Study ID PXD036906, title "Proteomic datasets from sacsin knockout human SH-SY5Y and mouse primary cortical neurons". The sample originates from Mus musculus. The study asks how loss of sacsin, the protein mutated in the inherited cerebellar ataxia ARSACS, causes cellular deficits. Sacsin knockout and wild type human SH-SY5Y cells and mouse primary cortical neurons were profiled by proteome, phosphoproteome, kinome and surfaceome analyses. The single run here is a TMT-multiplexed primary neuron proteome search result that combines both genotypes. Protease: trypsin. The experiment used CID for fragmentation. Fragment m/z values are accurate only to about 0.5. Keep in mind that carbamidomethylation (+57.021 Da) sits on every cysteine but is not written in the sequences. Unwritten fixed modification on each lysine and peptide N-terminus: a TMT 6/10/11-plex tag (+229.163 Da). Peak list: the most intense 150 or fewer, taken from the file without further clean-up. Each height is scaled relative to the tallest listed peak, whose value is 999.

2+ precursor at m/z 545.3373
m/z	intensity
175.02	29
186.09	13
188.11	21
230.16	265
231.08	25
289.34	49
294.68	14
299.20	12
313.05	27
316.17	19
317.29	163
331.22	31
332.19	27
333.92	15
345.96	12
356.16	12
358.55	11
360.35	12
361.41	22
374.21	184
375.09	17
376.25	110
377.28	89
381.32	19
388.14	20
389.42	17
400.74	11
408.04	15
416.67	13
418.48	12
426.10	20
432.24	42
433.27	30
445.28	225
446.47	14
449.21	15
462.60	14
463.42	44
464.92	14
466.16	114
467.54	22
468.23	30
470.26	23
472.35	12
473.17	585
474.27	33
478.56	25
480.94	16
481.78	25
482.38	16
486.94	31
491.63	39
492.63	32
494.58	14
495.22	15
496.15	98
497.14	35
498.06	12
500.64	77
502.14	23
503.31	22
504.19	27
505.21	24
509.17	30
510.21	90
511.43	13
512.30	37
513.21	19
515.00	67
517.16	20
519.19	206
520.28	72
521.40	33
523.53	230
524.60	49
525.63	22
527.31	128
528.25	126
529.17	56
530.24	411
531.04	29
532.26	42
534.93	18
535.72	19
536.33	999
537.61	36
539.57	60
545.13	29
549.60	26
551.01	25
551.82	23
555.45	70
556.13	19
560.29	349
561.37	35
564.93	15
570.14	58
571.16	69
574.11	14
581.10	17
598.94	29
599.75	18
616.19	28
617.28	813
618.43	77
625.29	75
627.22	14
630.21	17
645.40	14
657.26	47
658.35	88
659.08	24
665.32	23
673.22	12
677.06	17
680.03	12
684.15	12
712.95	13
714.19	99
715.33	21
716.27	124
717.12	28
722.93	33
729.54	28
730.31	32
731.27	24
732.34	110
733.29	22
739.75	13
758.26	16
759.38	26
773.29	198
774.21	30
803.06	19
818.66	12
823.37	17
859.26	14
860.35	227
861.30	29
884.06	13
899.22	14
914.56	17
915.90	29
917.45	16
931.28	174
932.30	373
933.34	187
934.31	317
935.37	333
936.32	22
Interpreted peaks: 376.25: y1 +K; 560.29: y3 +PS; 617.28: y4 +G; 716.27: y5 +V; 773.29: y6 +G; 317.29: b1 +S; 374.21: b2 +G; 473.17: b3 +V; 530.24: b4 +G; 714.19: b6 +PS; 512.30: b4-H2O; 445.28: a3 or y2-H2O; 536.33: prec-H2O^2; 375.09: b2 isotope; 474.27: b3 isotope; 531.04: b4 isotope; 561.37: y3 isotope; 618.43: y4 isotope; 715.33: b6 isotope; 717.12: y5 isotope; 774.21: y6 isotope
Suggested sequence: SGVGPSK
Estimated probability: 0.99
Modified residues: only the fixed ones | Formula: C42[13C]8H86N10[15N]2O14 | Calculated mass: 1088.6596 Da | Matched intensity: 43% | Cleavages seen: 5 of 6 | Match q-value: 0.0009 | Protein: Gamma-aminobutyric acid type B receptor subunit 2 (Gabbr2, Q80T41) | Precursor neutral mass: 1088.660 Da